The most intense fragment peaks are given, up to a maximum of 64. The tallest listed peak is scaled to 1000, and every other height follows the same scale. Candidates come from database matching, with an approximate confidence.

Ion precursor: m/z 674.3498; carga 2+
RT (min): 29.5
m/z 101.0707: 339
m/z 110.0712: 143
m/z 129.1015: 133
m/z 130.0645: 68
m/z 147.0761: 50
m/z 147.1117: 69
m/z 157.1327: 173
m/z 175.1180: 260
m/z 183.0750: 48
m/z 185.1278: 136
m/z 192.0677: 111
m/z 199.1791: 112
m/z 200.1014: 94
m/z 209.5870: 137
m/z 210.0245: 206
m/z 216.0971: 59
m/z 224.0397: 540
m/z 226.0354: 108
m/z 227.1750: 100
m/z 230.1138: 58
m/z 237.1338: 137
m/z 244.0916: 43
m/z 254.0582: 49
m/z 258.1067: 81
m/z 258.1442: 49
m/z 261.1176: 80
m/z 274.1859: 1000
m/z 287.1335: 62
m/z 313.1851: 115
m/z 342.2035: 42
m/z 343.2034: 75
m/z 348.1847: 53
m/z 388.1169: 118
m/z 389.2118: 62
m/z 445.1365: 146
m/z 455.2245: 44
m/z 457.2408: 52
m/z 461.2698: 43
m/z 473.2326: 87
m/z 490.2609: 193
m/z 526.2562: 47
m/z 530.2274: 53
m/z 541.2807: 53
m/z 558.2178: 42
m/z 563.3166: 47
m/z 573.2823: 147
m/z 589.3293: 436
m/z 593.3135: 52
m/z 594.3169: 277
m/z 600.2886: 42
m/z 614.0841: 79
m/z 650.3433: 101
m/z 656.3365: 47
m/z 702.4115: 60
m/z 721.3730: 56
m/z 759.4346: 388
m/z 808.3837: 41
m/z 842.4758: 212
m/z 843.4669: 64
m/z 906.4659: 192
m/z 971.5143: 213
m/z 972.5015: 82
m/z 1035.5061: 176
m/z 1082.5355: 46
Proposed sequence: LAQEM[Oxidation]GIVTDVR
Confidence in the match: near certain
Runners-up: none
Chemical formula: C56H98N16O20S; Precursor mass error: -1.0 ppm; Matched intensity: 50%; Bonds covered: 10 of 11; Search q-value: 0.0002
Fragment annotation: y1 (175.1180), y2 (274.1859), y3 (389.2118), y4 (490.2609), y5 (589.3293), y6 (702.4115), y7 (759.4346), y8 (906.4659), y9 (1035.5061), b2 (185.1278), b3 (313.1851), y4-NH3 (473.2326), y9-CH4SO (971.5143), y10-H2O²⁺ (573.2823), a2 (157.1327), AQ internal (200.1014), QE-CO internal (230.1138), QE internal (258.1067), imm. Q (101.0707)

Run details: Proteins were proteolysed with trypsin. Note that the instrument was Q Exactive HF.